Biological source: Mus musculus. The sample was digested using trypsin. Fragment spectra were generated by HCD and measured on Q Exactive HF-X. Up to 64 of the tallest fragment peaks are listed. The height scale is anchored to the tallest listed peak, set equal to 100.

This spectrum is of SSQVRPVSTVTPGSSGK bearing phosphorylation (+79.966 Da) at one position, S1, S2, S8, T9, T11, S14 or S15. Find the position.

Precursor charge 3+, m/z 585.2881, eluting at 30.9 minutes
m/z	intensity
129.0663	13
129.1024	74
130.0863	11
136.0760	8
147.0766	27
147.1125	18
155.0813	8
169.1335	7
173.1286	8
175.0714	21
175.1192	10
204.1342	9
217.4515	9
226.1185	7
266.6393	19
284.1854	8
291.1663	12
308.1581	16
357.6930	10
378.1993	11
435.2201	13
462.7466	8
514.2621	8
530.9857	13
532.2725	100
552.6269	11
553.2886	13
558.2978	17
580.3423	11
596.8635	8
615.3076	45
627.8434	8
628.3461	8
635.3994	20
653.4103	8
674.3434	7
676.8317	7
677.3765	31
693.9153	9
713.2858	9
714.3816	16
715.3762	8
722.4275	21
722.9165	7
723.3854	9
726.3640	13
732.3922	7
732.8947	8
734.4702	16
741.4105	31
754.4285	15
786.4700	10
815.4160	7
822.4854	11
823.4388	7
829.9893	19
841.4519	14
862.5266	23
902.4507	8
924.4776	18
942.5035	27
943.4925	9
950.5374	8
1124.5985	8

SSQVRPVSTVT[Phospho]PGSSGK, with T11 as the site. The observation of y7 at 713.2858 and b9 at 942.5035 is consistent with T11 and inconsistent with T9. A modification at T11 accounts for y7 at 713.2858, b8 at 841.4519 and b9 at 942.5035, whereas one at S8 does not. A modification at T11 accounts for y6(2+) at 266.6393, y5 at 435.2201 and y6 at 532.2725, whereas one at S14 does not.

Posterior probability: 0.99
Peak annotations: 129.1024 [y1-18], 130.0863 [y1-17], 147.0766 [a2], 147.1125 [y1], 155.0813 [int. PG], 175.0714 [b2], 204.1342 [y2], 266.6393 [y6(2+)], 291.1663 [y3], 308.1581 [y7-98(2+)], 357.6930 [y8-98(2+)], 378.1993 [y4], 435.2201 [y5], 462.7466 [b9-18(2+)], 514.2621 [y6-18], 532.2725 [y6], 552.6269 [parent-98(3+)], 558.2978 [b5], 615.3076 [y7-98], 627.8434 [y13-98(2+)], 628.3461 [y13-98(2+) iso1], 676.8317 [y13(2+)], 677.3765 [y14-98(2+)], 713.2858 [y7], 714.3816 [y8-98], 726.3640 [y14(2+)], 741.4105 [y15-98(2+)], 823.4388 [b8-18], 841.4519 [b8], 902.4507 [y10-98], 942.5035 [b9], 1124.5985 [b11-98]